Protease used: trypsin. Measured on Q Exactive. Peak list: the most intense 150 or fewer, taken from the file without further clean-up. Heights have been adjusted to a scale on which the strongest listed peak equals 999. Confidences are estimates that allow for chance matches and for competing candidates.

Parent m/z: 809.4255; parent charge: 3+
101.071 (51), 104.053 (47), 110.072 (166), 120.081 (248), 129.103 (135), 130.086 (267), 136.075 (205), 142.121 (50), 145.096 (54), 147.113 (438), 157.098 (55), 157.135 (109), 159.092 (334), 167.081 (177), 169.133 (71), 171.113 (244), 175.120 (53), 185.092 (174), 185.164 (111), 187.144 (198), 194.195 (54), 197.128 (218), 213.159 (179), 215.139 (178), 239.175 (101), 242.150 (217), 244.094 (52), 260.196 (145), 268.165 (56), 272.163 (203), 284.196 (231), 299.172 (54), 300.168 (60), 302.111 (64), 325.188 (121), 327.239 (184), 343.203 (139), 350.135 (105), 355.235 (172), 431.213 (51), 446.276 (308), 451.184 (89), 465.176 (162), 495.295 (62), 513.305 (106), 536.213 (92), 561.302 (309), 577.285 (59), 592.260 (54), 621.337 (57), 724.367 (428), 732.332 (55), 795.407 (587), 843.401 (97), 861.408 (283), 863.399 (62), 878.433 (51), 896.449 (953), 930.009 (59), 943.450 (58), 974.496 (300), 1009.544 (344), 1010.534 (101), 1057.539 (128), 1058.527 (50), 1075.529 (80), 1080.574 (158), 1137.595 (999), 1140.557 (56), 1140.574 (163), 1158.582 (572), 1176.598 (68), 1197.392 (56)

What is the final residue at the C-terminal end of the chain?
That is lysine (K).

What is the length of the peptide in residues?
The peptide has 24 residues.

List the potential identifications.
* IGLAGTSM[+15.9949]GGITTLGALTAYDWIK, almost certain

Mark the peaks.
y1 (147.113); y2 (260.196); y3 (446.276); y4 (561.302); y5 (724.367); y6 (795.407); y7 (896.449); y8 (1009.544); y9 (1080.574); y10 (1137.595); b2 (171.113); b3 (284.196); b4 (355.235); b6 (513.305); b10 (861.408); b11 (974.496); b12 (1075.529); b13 (1176.598); y1-18 (129.103); y1-17 (130.086); y7-18 (878.433); b6-18 (495.295); b10-18 (843.401); b12-18 (1057.539); b13-18 (1158.582); a4 (327.239); internal IT-28 (187.144); internal IT-18 (197.128); internal IT (215.139); internal GLA (242.150); internal GLAG (299.172); internal DW (302.111); internal AYD (350.135); internal TAYD (451.184); internal YDW (465.176); internal AYDW (536.213); imm(M) (104.053); imm(Y) (136.075); imm(W) (159.092)